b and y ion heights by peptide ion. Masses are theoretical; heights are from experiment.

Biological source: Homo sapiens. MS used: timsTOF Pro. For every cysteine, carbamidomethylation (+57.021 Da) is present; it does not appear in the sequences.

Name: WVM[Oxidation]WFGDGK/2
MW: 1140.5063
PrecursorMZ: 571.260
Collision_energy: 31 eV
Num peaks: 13
204.134 54 y2
286.155 38 b2
319.161 56 y3
376.183 80 y4
433.190 54 b3
523.251 100 y5
619.270 91 b4
709.330 78 y6
766.338 44 b5
856.366 77 y7
938.387 9 b7
955.434 36 y8
995.408 35 b8

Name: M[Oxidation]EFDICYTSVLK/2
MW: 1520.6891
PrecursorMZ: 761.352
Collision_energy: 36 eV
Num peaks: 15
260.197 50 y2
277.085 39 b2
359.265 45 y3
424.154 58 b3
446.297 100 y4
539.181 85 b4
547.345 41 y5
652.265 21 b5
710.408 41 y6
812.295 16 b6
870.439 90 y7
983.523 48 y8
1098.550 25 y9
1245.618 46 y10
1374.661 8 y11

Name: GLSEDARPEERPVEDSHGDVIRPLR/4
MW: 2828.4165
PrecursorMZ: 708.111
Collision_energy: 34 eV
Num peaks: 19
258.145 51 b3
377.258 100 y6(2+)
385.256 42 y3
387.187 27 b4
434.772 60 y7(2+)
463.283 78 y8(2+)
502.214 37 b5
575.328 38 y10(2+)
620.799 46 b11(2+)
632.841 59 y11(2+)
654.441 40 y5
697.363 38 y12(2+)
729.353 28 b7
753.509 60 y6
795.423 62 y14(2+)
840.895 34 b15(2+)
955.448 17 b9
1038.964 47 b19(2+)
1084.491 18 b10

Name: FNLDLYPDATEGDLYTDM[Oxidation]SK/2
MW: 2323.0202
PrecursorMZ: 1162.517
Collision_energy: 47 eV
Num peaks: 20
262.119 22 b2
375.203 18 b3
381.180 19 y3
490.230 25 b4
496.207 4 y4
597.255 24 y5
603.314 100 b5
760.318 22 y6
766.377 45 b6
863.430 10 b7
873.402 18 y7
978.457 15 b8
988.429 27 y8
1045.451 26 y9
1049.494 11 b9
1150.542 18 b10
1174.493 11 y10
1275.541 17 y11
1558.658 26 y14
1564.717 21 b14

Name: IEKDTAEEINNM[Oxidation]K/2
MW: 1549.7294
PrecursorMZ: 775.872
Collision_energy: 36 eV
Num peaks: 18
243.134 58 b2
371.229 21 b3
408.191 64 y3
486.256 48 b4
522.234 100 y4
587.304 54 b5
635.318 47 y5
658.341 80 b6
764.361 73 y6
787.383 10 b7
893.403 18 y7
916.426 36 b8
964.440 48 y8
1029.510 11 b9
1065.488 41 y9
1143.553 16 b10
1180.515 29 y10
1257.596 23 b11